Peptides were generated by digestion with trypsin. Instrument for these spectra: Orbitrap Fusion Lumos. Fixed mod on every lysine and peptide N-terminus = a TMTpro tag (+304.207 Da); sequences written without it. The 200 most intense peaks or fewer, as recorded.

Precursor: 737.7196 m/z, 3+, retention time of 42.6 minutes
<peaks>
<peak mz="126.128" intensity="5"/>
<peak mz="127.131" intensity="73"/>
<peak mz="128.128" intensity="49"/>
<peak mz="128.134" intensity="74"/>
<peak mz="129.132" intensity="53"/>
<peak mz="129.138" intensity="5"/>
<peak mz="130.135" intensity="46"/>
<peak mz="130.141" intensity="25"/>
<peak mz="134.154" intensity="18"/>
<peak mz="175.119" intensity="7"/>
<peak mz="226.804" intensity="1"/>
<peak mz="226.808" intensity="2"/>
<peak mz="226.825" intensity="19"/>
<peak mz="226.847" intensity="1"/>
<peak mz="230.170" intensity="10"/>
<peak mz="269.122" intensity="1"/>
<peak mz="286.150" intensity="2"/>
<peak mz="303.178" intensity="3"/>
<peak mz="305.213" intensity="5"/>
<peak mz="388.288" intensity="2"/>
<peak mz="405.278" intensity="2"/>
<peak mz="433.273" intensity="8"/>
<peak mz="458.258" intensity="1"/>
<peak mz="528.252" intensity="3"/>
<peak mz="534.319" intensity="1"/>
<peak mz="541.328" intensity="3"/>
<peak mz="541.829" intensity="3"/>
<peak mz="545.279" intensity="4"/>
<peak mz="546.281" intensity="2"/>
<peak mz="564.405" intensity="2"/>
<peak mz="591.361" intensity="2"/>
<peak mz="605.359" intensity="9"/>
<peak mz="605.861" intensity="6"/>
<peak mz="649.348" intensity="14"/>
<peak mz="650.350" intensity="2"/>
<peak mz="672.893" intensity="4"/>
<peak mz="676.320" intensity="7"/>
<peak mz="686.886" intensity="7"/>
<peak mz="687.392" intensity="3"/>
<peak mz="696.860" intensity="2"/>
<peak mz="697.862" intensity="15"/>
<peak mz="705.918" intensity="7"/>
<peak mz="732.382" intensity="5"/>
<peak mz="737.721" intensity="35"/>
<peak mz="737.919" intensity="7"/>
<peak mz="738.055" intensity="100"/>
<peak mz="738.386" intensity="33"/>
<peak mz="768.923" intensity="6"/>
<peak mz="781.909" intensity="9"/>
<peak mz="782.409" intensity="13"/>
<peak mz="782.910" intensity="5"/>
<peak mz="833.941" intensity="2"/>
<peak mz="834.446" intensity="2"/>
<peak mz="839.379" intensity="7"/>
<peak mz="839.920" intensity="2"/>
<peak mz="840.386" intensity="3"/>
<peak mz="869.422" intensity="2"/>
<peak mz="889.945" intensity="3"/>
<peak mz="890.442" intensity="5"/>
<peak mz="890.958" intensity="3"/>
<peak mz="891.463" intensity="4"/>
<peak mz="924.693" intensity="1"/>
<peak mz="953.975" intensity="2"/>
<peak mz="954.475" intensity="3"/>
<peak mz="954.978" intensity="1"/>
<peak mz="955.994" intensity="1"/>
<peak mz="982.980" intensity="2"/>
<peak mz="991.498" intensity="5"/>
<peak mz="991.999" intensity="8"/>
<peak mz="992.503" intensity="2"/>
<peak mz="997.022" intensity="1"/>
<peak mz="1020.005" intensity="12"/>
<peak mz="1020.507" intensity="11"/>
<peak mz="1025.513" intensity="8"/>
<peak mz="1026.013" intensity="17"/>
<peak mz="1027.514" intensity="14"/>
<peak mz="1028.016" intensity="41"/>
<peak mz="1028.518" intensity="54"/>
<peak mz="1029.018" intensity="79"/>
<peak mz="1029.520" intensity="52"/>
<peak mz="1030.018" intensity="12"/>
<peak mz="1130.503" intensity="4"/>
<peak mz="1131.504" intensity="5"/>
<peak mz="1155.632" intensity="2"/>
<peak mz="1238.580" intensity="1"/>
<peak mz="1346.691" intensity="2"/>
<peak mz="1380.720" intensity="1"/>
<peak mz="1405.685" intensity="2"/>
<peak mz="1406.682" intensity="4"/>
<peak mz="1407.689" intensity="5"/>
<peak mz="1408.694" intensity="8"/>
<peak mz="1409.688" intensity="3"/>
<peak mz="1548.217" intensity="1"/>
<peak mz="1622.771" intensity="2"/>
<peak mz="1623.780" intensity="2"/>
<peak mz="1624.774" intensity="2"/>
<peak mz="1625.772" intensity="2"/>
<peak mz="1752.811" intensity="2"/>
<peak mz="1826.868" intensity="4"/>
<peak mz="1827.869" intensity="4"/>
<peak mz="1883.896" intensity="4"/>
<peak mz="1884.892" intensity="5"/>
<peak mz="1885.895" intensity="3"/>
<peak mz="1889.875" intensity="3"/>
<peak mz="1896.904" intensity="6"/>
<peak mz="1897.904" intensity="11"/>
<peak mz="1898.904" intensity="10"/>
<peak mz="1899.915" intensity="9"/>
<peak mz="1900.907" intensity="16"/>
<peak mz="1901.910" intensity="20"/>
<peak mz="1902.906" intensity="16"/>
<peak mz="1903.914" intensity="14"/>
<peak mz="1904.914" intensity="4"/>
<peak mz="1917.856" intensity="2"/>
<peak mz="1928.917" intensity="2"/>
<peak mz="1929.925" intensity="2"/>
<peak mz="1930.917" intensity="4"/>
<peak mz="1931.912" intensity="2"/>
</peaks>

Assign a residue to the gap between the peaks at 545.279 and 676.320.
Gap: 131.041 | Match: methionine (M) | Residue mass: 131.040

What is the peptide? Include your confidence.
{"QTDKQYYMNQQR": "99%"}

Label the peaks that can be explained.
126.128	tag reporter
127.131	tag reporter
128.128	tag reporter
128.134	tag reporter
129.132	tag reporter
129.138	tag reporter
130.135	tag reporter
130.141	tag reporter
134.154	tag reporter
175.119	y1
286.150	y2-NH3
303.178	y2
305.213	tag ion
405.278	a1
433.273	b1
528.252	y4-NH3
534.319	b2
541.328	b4++
541.829	b4++ iso1
545.279	y4
546.281	y4 iso1
605.359	b5++
605.861	b5++ iso1
649.348	b3
650.350	b3 iso1
676.320	y5
686.886	b6++
687.392	b6++ iso1
737.721	prec+++
781.909	y9++
782.409	y9++ iso1
782.910	y9++ iso2
833.941	b8++
834.446	b8++ iso1
839.379	y6
840.386	y6 iso1
889.945	y11++
890.442	y11++ iso1
890.958	b9++
891.463	b9++ iso1
1130.503	y8
1131.504	y8 iso1

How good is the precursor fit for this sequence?
Taking 737.7206 as the calculated m/z, the error equals -1.3 ppm.

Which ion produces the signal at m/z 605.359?
m/z 605.359, ion b5++, the first 5 residues (QTDKQ), charge 2+.

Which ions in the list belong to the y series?
y1, y2, y4, y5, y6, y8, y9 and y11.